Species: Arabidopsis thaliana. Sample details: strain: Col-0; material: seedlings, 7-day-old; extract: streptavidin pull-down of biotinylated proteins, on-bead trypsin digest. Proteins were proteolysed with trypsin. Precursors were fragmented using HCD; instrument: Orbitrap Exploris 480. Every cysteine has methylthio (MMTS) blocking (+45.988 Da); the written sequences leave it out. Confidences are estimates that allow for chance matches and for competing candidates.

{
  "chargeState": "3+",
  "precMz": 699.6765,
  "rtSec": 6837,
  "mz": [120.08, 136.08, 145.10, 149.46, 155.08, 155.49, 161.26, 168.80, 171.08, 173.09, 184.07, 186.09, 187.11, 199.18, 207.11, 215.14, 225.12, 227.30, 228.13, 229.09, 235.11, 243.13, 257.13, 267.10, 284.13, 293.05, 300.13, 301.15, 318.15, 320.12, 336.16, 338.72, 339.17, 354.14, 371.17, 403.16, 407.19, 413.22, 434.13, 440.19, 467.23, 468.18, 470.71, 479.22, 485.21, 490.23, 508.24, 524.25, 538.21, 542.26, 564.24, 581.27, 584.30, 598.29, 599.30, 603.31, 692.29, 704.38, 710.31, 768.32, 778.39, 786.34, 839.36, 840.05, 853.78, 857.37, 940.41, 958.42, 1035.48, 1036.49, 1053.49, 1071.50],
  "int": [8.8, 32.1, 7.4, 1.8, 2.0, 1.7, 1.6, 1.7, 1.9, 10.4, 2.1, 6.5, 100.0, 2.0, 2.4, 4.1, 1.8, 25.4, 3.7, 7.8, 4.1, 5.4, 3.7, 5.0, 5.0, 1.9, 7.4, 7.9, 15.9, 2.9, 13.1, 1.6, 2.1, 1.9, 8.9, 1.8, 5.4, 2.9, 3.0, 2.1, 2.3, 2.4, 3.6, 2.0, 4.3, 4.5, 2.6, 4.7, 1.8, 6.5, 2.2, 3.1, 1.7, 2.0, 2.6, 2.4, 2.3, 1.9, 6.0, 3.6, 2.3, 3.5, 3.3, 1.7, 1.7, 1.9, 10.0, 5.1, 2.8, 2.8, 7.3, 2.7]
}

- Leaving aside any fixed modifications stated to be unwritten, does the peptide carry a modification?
  No, nothing to report.

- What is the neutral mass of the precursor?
  That works out to 2096.008 Da: (m/z − 1.00728) × 3.

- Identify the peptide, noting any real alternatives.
  1. ATYATSDFTLLELNNAANPA (99%)

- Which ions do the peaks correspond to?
  m/z 120.08: imm. F
m/z 136.08: imm. Y
m/z 145.10: a2
m/z 155.08: b2-H2O
m/z 173.09: b2
m/z 186.09: internal NA
m/z 187.11: y2
m/z 207.11: internal YA-CO
m/z 215.14: internal TL
m/z 225.12: internal LE-H2O
m/z 228.13: internal LN
m/z 229.09: internal NN
m/z 235.11: internal YA
m/z 243.13: internal LE
m/z 257.13: internal NAA
m/z 284.13: y3-NH3
m/z 300.13: internal NNA
m/z 301.15: y3
m/z 318.15: b3-H2O
m/z 336.16: b3
m/z 371.17: internal NNAA
m/z 407.19: b4
m/z 413.22: internal LNNA
m/z 490.23: b5-H2O
m/z 508.24: b5
m/z 692.29: b7-H2O
m/z 710.31: b7
m/z 839.36: b8-H2O
m/z 857.37: b8
m/z 940.41: b9-H2O
m/z 958.42: b9
m/z 1053.49: b10-H2O
m/z 1071.50: b10

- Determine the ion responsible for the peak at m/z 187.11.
  What appears at m/z 187.11 is y2, namely the last 2 residues (PA), charge 1+.

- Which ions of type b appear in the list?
  b2, b3, b4, b5, b7, b8, b9 and b10.

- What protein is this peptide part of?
  Protease 1 (P15636, Achromobacter lyticus), residues 312 to 331.